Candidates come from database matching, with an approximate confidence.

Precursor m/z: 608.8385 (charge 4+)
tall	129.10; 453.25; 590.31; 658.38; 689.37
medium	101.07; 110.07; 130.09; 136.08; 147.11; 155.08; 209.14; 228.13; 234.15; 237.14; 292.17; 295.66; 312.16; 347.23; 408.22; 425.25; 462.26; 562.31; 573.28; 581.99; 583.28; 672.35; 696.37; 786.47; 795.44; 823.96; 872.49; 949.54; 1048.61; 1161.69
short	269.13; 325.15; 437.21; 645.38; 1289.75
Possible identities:
1. D[Dehydrated]NIKHVPGGGSVQIVYKPVDLSK (confidence 0.85)
2. something else (confidence 0.15)
Modifications: dehydration on D1
Formula: C110H178N30O32
Matched intensity: 91%
Bonds covered: 16 of 22
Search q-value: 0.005
Source protein: Microtubule-associated protein tau (MAPT, P10636)
Location: 612-634
Peak labels: 590.31 b5; 658.38 y6; 129.10 y1-H2O; 453.25 b4; 689.37 b6; 872.49 y17 2+; 110.07 H immonium; 949.54 y8; 581.99 y17 3+; 1048.61 y9; 234.15 y2; 823.96 y16 2+; 347.23 y3; 147.11 y1; 136.08 Y immonium; 312.16 int PVD; 101.07 Q immonium; 786.47 y7; 237.14 int HV; 795.44 y15 2+; 1161.69 y10; 155.08 int PG; 573.28 b5-NH3; 209.14 int HV-CO; 295.66 b5 2+; 672.35 b6-NH3; 130.09 y1-NH3; 228.13 int NI; 562.31 a5; 462.26 y4; 645.38 y11 2+; 325.15 b3; 269.13 int PGGG; 1289.75 y11

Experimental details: The sample was sourced from Homo sapiens. Recorded for this sample: material: recombinant tau 0N4R protein; genotype: wild type tau; treatment: PKA then GSK-3beta phosphorylation. Proteins were subjected to digestion with trypsin. The mass spectrometer was Q Exactive.